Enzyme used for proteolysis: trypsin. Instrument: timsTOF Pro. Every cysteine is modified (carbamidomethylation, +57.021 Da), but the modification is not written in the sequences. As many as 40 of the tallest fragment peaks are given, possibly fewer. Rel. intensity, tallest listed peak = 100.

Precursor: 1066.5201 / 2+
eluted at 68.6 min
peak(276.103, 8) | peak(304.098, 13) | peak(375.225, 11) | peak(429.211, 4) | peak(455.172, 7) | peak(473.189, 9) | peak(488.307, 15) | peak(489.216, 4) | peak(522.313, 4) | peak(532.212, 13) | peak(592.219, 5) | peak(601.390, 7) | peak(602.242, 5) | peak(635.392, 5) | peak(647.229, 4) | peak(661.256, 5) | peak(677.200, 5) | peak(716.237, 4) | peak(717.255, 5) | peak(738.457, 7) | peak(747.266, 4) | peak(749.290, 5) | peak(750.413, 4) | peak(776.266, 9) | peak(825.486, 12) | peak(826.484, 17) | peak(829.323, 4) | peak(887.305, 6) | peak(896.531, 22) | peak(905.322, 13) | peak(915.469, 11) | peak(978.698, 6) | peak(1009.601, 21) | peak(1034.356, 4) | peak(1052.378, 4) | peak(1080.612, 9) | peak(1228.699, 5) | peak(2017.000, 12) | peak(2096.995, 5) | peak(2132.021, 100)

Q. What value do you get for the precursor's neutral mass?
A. Applying (m/z − 1.00728) × 2 yields 2131.026 Da.

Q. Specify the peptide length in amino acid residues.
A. Residue count: 19.

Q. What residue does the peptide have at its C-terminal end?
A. Lysine, i.e. K.

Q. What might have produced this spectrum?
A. DGMLDDEEFALASHLIEVK
Match confidence: very high, 99%

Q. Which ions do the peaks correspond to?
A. y3 375.225, y4 488.307, y5 601.390, y6 738.457, y7 825.486, y8 896.531, y9 1009.601, y18 2017.000, b3 304.098, b5 532.212, b6 647.229, b7 776.266, b8 905.322, b9 1052.378, b8-H2O 887.305, a3 276.103, prec 2132.021, LDDE internal 473.189

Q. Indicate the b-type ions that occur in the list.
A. b3, b5, b6, b7, b8 and b9.

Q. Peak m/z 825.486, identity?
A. What appears at m/z 825.486 is y7, namely the last 7 residues (SHLIEVK), charge 1+.

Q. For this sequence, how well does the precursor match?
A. m/z calculated: 1066.5144. Resulting error: +5.3 ppm.